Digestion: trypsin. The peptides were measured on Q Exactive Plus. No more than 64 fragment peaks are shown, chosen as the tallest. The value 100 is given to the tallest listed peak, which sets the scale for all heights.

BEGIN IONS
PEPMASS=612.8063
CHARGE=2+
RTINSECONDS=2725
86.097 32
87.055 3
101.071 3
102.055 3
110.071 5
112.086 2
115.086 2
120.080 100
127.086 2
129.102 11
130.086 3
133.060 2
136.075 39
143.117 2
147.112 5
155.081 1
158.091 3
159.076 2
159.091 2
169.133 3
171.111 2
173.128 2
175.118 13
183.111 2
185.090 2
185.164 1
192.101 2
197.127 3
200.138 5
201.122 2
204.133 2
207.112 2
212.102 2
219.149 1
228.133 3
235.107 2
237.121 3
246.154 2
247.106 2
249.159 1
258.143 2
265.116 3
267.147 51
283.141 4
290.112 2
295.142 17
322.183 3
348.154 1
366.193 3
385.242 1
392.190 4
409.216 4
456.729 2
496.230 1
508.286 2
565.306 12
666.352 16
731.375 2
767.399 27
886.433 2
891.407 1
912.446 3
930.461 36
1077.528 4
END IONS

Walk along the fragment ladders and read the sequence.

The precursor at m/z 612.8063 with charge 2+ has a neutral mass of 1223.598 Da.

In the y series, reading runs from the C-terminus and begins at water plus a proton (19.018):
y1 175.118: +156.100 = R
y2 246.154: +71.036 = A
y3 409.216: +163.062 = Y
y4 508.286: +99.070 = V
y5 565.306: +57.020 = G
y6 666.352: +101.046 = T
y7 767.399: +101.047 = T
y8 930.461: +163.062 = Y
y9 1077.528: +147.067 = F
Subtracting the last y ion from MH+: 147.08 = F

The assignment is FFYTTGVYAR, and calculation gives its mass as 1223.598 Da.

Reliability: secure, 99%
Ions assigned: 175.118 [y1]; 246.154 [y2]; 409.216 [y3]; 508.286 [y4]; 565.306 [y5]; 666.352 [y6]; 767.399 [y7]; 930.461 [y8]; 1077.528 [y9]; 295.142 [b2]; 158.091 [y1-NH3]; 392.190 [y3-NH3]; 912.446 [y8-H2O]; 456.729 [y8-H2O^2+]; 267.147 [a2]; 159.076 [int(TG)]; 207.112 [int(YA-CO)]; 235.107 [int(YA)]; 237.121 [int(YT-CO)]; 247.106 [int(YT-H2O)]; 258.143 [int(TGV)]; 265.116 [int(YT)]; 112.086 [immonium R-NH3]; 120.080 [immonium F]; 136.075 [immonium Y]